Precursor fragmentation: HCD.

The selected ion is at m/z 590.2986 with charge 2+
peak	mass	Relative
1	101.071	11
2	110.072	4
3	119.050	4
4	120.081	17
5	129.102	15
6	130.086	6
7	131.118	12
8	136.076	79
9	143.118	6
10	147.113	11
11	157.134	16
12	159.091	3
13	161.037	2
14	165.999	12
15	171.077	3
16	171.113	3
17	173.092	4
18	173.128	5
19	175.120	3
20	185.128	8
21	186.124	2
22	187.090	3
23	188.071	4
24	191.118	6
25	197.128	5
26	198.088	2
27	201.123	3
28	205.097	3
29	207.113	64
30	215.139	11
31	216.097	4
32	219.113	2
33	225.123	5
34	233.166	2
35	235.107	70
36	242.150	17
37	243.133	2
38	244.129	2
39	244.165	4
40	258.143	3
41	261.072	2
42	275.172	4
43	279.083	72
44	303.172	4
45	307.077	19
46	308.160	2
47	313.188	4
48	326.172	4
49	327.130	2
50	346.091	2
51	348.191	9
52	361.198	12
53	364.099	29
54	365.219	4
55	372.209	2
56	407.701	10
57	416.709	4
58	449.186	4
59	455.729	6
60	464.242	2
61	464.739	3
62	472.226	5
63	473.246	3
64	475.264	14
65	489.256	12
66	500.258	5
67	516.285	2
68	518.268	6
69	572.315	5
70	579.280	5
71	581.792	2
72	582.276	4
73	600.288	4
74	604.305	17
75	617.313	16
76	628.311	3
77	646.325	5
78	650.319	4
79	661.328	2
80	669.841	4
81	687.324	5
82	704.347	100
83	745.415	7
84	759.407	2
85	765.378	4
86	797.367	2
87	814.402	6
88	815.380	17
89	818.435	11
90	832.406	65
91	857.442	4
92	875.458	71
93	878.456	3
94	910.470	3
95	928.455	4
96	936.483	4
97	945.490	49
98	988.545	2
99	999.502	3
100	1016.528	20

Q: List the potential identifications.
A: YALQSQQRW, 99%

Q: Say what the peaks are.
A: {"y1": 205.097, "y2": 361.198, "y3": 489.256, "y4": 617.313, "y5": 704.347, "y6": 832.406, "y6++": 416.709, "y7": 945.490, "y7++": 473.246, "y8": 1016.528, "b2": 235.107, "b3": 348.191, "y3-NH3": 472.226, "y4-NH3": 600.288, "y5-NH3": 687.324, "y6-H2O": 814.402, "y6-NH3": 815.380, "y6-H2O++": 407.701, "y7-NH3": 928.455, "y7-H2O++": 464.242, "y7-NH3++": 464.739, "y8-NH3": 999.502, "y8-NH3++": 500.258, "a2": 207.113, "internal AL-CO": 157.134, "internal AL": 185.128, "internal QS-H2O": 198.088, "internal QS": 216.097, "internal LQ": 242.150, "internal ALQ": 313.188, "Imm-Q": 101.071, "Imm-Y": 136.076, "Imm-W": 159.091}